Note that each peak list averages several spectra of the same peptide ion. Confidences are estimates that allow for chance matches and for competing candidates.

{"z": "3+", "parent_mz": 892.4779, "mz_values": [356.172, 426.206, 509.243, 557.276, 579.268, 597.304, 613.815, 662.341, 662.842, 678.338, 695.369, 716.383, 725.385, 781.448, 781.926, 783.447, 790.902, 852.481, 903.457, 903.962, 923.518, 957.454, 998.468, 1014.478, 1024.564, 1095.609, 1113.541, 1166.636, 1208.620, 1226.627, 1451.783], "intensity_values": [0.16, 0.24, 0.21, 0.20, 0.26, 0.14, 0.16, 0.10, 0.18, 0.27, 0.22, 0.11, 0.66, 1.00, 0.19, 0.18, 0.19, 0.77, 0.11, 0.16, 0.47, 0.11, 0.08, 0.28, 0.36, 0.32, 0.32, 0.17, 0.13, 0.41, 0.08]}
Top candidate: QPADAIVFDGVLPWAATAAPELGIPR - probable, 90%
Elemental formula: C124H191N31O35; Intensity explained: 76%
Annotated peaks: 781.448 = y7 | 852.481 = y8 | 923.518 = y9 | 1024.564 = y10 | 1095.609 = y11 | 1166.636 = y12 | 725.385 = y14(2+) | 781.926 = y15(2+) | 695.369 = b7 | 957.454 = b9 | 1014.478 = b10 | 1113.541 = b11 | 1226.627 = b12 | 716.383 = y14-18(2+) | 579.268 = b6-17 | 678.338 = b7-17 | 1208.620 = b12-18 | 426.206 = PWAA internal

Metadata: This one is from Zea mays. Fragmented using CID.